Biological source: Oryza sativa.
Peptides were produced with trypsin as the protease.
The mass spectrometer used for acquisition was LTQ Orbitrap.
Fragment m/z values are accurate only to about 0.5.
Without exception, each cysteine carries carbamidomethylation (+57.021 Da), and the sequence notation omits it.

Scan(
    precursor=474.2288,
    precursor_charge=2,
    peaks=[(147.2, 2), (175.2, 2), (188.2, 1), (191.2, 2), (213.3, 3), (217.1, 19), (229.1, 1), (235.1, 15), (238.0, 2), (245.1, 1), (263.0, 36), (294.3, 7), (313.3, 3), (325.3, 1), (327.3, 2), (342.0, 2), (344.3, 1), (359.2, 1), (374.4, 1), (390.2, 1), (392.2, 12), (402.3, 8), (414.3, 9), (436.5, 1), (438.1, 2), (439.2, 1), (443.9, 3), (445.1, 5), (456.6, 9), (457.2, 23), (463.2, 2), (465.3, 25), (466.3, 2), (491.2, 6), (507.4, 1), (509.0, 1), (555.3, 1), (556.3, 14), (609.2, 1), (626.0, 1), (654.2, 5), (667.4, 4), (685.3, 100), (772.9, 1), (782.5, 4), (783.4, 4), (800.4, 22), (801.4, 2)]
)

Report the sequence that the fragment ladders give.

Precursor m/z 474.2288 at 2+ works out to 946.443 Da neutral mass.

The y-ion series, read from the C-terminus, with a start of 19.018 (water plus a proton):
y1 147.2: +128.2 = K/Q
y2 294.3: +147.1 = F
y3 457.2: +162.9 = Y
y4 556.3: +99.1 = V
y5 685.3: +129.0 = E
y6 800.4: +115.1 = D
Taking the last y ion from MH+ leaves 147.1 = F

b ladder as read from the N-terminus, with a proton (1.007) as the base:
b2 263.0: +262.0 = a gap, perhaps D + F, or D + M(+15.99), or M + M, or V + Y
b3 392.2: +129.2 = E
b4 491.2: +99.0 = V
b5 654.2: +163.0 = Y
b6 801.4: +147.2 = F
Delta mass, final b ion to full peptide (MH+ minus water): 128.0 = K/Q

Match: FDEVYFK, calculated mass 946.444 Da. The masses do not tell K from Q, so that choice is not read from the ladders.

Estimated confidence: very strong, 99%
Assigned peaks: y1 = 147.2, a2 = 235.1, b2 = 263.0, y2 = 294.3, b3 = 392.2, y3 = 457.2, p-H2O^2+ = 465.3, b4 = 491.2, y4 = 556.3, b5 = 654.2, y5-H2O = 667.4, y5 = 685.3, y6-H2O = 782.5, y6 = 800.4, b6 = 801.4